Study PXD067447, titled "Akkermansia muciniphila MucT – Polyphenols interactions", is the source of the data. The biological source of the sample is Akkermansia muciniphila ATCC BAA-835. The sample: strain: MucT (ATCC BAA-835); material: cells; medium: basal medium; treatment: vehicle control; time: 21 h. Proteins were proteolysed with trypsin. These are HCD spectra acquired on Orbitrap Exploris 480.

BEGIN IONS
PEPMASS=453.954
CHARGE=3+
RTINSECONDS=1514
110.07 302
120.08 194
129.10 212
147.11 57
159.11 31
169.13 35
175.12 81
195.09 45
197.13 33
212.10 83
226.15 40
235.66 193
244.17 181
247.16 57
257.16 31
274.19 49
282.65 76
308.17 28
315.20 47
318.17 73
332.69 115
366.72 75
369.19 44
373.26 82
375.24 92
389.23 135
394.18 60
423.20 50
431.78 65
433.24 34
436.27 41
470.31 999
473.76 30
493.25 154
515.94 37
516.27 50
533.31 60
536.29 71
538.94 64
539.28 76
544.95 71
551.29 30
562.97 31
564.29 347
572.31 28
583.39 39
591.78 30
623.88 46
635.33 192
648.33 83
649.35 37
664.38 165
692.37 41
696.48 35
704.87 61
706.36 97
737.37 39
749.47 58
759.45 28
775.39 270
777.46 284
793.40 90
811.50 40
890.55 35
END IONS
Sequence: LKGHLDLIPVVR
P(correct): 99%
Modified residues: none; Formula: C63H110N18O15; Monoisotopic mass: 1358.8398 Da; Bonds covered: 9 of 11; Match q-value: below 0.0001; Taxon: Akkermansia muciniphila; Observed mass: 1358.840 Da; Order not shown by the fragments: K2-H4
Peak identities:
y1	175.12
y2	274.19
y3	373.26
y4	470.31
y4^2	235.66
y5	583.39
y6	696.48
y7	811.50
y11^2	623.88
b4	436.27
b6	664.38
b6^2	332.69
b7	777.46
b7^2	389.23
b8	890.55
y2-NH3	257.16
b7-H2O	759.45
PV-CO internal	169.13
GH internal	195.09
PV internal	197.13
GHL internal	308.17
GHLD internal	423.20
imm(H)	110.07